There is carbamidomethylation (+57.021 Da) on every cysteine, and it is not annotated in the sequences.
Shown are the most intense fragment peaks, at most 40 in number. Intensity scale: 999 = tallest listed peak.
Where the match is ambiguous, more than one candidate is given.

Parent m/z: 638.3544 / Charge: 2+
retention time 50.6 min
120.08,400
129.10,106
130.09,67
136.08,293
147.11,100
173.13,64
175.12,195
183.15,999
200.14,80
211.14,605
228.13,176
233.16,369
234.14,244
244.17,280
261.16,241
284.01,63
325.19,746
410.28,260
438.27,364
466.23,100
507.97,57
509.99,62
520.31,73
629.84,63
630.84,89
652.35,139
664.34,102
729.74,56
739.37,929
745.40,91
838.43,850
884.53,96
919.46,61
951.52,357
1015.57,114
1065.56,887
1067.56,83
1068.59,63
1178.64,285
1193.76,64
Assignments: y1 147.11, y2 234.14, y4 466.23, y7 739.37, y8 838.43, y9 951.52, y10 1065.56, y11 1178.64, b2 211.14, b3 325.19, b4 438.27, y1-18 129.10, y1-17 130.09, b5-17 520.31, a2 183.15, a4 410.28, prec-17^2 629.84, LN-28 internal 200.14, LN internal 228.13
Proposed sequence: PLNLVSSVTMSK
Confidence: 99%
Elemental formula: C55H98N14O18S; Theoretical neutral mass: 1274.6904 Da; Precursor mass error: +3.0 ppm; Share of listed intensity explained: 71%; Order not shown by the fragments: S6-V8, T9-M10

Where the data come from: Taxonomy: Homo sapiens. Digest: trypsin. Fragmentation technique: HCD.